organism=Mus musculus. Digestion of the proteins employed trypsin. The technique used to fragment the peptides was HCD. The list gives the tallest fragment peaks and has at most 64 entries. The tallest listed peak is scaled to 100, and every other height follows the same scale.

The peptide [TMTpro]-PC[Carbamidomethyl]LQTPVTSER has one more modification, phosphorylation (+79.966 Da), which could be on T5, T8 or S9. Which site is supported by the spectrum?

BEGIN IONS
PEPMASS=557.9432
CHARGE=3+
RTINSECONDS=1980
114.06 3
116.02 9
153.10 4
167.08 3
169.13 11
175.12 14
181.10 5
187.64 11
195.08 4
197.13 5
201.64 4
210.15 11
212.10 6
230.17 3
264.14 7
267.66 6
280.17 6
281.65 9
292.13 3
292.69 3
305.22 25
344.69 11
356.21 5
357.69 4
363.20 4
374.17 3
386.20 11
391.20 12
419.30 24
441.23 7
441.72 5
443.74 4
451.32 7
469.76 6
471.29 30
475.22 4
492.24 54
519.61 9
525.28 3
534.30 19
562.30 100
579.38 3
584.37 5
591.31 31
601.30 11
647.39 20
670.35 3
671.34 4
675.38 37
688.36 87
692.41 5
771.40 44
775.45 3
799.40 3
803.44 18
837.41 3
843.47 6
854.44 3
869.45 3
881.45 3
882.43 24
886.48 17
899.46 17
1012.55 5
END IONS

T5 accounts for y(4) at 492.24, y(5) at 591.31 and y(6) at 688.36, which T8 cannot do. The site that agrees with y(4) at 492.24, y(5) at 591.31 and y(6) at 688.36 is T5 and not S9. site: T5 | peptide: [TMTpro]-PC[Carbamidomethyl]LQT[Phospho]PVTSER.

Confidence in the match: 99%
What each peak is:
  169.13 int(PV-CO)
  175.12 y(1)
  197.13 int(PV)
  305.22 whole tag
  344.69 y(6)++
  374.17 y(3)-NH3
  386.20 y(7)-H3PO4++
  391.20 y(3)
  475.22 y(4)-NH3
  492.24 y(4)
  525.28 precursor-H3PO4+++
  534.30 a(2)
  562.30 b(2)
  591.31 y(5)
  647.39 a(3)
  670.35 y(6)-H2O
  671.34 y(6)-NH3
  675.38 b(3)
  688.36 y(6)
  771.40 y(7)-H3PO4
  775.45 a(4)
  803.44 b(4)
  886.48 b(5)-H3PO4
  899.46 y(8)-H3PO4
  1012.55 y(9)-H3PO4